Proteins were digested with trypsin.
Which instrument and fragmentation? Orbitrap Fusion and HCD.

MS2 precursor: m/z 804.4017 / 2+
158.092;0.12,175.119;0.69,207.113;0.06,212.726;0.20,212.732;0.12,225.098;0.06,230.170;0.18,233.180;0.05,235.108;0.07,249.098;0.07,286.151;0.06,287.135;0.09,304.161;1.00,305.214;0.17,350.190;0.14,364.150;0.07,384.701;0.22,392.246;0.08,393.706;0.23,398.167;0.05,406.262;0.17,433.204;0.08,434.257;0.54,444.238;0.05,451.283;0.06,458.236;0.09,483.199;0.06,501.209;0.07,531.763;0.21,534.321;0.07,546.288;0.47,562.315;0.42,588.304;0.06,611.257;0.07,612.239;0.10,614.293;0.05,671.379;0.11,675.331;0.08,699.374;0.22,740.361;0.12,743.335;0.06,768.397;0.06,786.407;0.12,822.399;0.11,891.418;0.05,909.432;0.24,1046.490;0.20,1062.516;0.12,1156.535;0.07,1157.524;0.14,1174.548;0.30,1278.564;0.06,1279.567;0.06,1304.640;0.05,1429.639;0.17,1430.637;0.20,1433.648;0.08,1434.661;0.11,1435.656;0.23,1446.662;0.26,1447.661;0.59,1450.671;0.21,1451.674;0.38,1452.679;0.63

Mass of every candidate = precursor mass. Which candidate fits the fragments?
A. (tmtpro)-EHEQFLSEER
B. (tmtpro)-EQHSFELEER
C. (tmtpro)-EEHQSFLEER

B - (tmtpro)-EQHSFELEER.

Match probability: 0.99
Explained peaks:
- 158.09: y(1)-NH3
- 175.12: y(1)
- 207.11: int. SF-CO
- 225.10: int. HS
- 235.11: int. SF
- 286.15: y(2)-H2O
- 287.14: y(2)-NH3
- 304.16: y(2)
- 305.21: intact tag
- 364.15: int. SFE
- 406.26: a(1)
- 433.20: y(3)
- 434.26: b(1)
- 458.24: b(5)-H2O^2+
- 501.21: int. HSFE
- 531.76: b(6)^2+
- 534.32: a(2)
- 546.29: y(4)
- 562.32: b(2)
- 588.30: b(7)^2+
- 671.38: a(3)
- 675.33: y(5)
- 699.37: b(3)
- 768.40: b(4)-H2O
- 786.41: b(4)
- 822.40: y(6)
- 891.42: y(7)-H2O
- 909.43: y(7)
- 1046.49: y(8)
- 1062.52: b(6)
- 1156.54: y(9)-H2O
- 1157.52: y(9)-NH3
- 1174.55: y(9)
- 1304.64: b(8)